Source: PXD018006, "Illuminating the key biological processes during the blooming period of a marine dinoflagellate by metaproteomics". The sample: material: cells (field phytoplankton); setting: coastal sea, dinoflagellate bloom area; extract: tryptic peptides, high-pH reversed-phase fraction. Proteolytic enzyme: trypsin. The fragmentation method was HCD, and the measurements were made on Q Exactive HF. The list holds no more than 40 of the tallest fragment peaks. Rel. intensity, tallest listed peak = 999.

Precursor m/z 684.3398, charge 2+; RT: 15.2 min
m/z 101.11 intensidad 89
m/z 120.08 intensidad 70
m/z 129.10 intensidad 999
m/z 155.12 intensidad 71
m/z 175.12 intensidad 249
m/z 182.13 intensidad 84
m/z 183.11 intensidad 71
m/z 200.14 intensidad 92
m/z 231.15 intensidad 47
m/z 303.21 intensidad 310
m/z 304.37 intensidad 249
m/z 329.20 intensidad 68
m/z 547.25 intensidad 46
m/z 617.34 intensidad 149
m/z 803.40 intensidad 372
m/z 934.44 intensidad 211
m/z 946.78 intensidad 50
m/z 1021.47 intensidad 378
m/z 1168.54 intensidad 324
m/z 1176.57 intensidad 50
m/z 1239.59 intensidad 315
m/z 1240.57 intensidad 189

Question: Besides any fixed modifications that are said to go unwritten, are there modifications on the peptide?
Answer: No reportable modification.

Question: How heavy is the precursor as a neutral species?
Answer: The expression (m/z − 1.00728) × 2 evaluates to 1366.665 Da.

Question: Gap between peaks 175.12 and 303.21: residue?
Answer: Measured gap 128.09 versus residue mass 128.09: a match to lysine (K).

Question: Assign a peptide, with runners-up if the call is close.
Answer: KAFSMGEANEKR [99%]

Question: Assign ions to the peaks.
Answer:
y9	1021.47
y7	803.40
y10	1168.54
y11	1239.59
y2	303.21
y1	175.12
y8	934.44
y5	617.34
b2	200.14
a1	101.11
b2-H2O	182.13
b2-NH3	183.11
immonium F	120.08
b3-H2O	329.20